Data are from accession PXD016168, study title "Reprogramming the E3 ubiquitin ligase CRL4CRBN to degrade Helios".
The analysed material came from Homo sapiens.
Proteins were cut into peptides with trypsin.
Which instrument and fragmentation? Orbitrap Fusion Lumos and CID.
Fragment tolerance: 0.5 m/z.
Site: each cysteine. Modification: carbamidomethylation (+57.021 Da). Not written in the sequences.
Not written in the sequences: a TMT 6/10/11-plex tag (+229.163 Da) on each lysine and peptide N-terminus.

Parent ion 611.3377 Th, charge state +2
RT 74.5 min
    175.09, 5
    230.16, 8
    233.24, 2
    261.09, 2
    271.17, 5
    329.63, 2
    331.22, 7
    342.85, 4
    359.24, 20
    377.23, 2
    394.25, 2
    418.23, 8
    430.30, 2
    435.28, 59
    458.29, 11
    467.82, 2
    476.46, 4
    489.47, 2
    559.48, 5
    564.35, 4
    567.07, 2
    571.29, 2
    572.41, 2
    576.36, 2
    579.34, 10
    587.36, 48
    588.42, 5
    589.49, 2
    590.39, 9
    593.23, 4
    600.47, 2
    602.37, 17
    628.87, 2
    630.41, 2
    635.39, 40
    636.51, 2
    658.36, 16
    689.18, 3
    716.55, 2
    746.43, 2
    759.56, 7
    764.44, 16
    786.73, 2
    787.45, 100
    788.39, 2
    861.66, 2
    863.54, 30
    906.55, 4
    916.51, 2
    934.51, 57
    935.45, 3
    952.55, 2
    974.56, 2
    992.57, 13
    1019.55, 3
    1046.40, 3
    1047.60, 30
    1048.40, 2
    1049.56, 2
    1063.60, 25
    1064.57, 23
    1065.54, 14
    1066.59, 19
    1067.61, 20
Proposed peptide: EVEAEFLR
How sure: almost certain
Other possibilities: none
Modifications: only the fixed ones; Molecular formula: C52[13C]4H89N12[15N]O17; Theoretical neutral mass: 1220.6604 Da; Backbone bonds with an ion: 7 of 7; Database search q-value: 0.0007; From protein: Inositol 1,4,5-triphosphate receptor associated 2 (IRAG2, Q12912); Order not fixed by the main ion series: none
Fragment annotation:
| m/z | ion |
|---|---|
| 175.09 | y_1 |
| 435.28 | y_3 |
| 564.35 | y_4 |
| 635.39 | y_5 |
| 764.44 | y_6 |
| 863.54 | y_7 |
| 359.24 | b_1 |
| 458.29 | b_2 |
| 587.36 | b_3 |
| 658.36 | b_4 |
| 787.45 | b_5 |
| 934.51 | b_6 |
| 1047.60 | b_7 |
| 271.17 | y_2-NH3 |
| 418.23 | y_3-NH3 |
| 746.43 | y_6-H2O |
| 916.51 | b_6-H2O |
| 331.22 | a_1 |
| 430.30 | a_2 |
| 559.48 | a_3 |
| 906.55 | a_6 |
| 1019.55 | a_7 |
| 602.37 | parent-H2O++ |
| 588.42 | b_3 isotope |
| 636.51 | y_5 isotope |
| 788.39 | b_5 isotope |
| 935.45 | b_6 isotope |